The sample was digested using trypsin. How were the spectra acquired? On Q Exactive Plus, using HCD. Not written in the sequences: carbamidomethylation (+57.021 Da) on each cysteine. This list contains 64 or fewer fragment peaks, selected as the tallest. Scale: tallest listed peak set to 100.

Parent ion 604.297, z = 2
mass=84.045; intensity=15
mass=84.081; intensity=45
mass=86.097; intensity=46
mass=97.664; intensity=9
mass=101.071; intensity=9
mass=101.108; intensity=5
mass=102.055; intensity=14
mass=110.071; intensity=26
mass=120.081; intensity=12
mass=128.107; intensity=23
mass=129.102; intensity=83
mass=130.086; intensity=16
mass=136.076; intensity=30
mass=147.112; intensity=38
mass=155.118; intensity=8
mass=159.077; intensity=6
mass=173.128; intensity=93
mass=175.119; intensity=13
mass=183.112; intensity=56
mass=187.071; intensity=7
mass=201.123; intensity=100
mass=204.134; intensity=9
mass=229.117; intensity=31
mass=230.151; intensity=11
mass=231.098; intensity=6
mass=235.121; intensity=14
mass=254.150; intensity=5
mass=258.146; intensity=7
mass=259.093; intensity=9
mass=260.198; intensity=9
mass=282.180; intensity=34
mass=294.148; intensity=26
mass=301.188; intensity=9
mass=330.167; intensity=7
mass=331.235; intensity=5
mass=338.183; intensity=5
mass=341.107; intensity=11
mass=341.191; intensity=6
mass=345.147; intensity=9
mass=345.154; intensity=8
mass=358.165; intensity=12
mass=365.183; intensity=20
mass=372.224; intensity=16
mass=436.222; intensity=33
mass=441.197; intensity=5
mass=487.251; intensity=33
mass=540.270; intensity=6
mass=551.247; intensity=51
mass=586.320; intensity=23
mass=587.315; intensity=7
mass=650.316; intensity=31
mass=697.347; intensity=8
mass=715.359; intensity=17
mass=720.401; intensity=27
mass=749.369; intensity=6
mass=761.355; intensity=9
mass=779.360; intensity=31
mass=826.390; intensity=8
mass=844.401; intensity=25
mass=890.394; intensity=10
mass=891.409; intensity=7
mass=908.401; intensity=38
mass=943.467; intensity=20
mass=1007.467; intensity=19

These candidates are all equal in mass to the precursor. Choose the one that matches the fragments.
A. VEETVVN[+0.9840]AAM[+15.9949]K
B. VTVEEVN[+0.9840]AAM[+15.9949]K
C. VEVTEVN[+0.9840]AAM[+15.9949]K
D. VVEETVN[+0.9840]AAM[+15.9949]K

Answer: B (VTVEEVN[+0.9840]AAM[+15.9949]K). b and y ions that find a matching peak: 8 for A, 10 for B, 8 for C and 6 for D.

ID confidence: 0.99
Peak labels:
b2 201.123
a2 173.128
y1-H2O 129.102
b2-H2O 183.112
y5 551.247
immonium K-NH3 84.081
y8 908.401
y1 147.112
b3-H2O 282.180
y4 436.222
y5-CH4SO 487.251
int VE 229.117
y7 779.360
y6 650.316
y2 294.148
y8-CH4SO 844.401
y6-CH4SO 586.320
y9-CH4SO 943.467
y3 365.183
y9 1007.467
y7-CH4SO 715.359
y4-CH4SO 372.224
y1-NH3 130.086
immonium E-H2O 84.045
immonium E 102.055
y2-CH4SO 230.151
y8-H2O 890.394
y7-H2O 761.355
y3-CH4SO 301.188
int EE 259.093
int TVE 330.167
int N[+0.9840]A 187.071
int N[+0.9840]A-CO 159.077
int EE-CO 231.098
b5-H2O 540.270
immonium K 101.108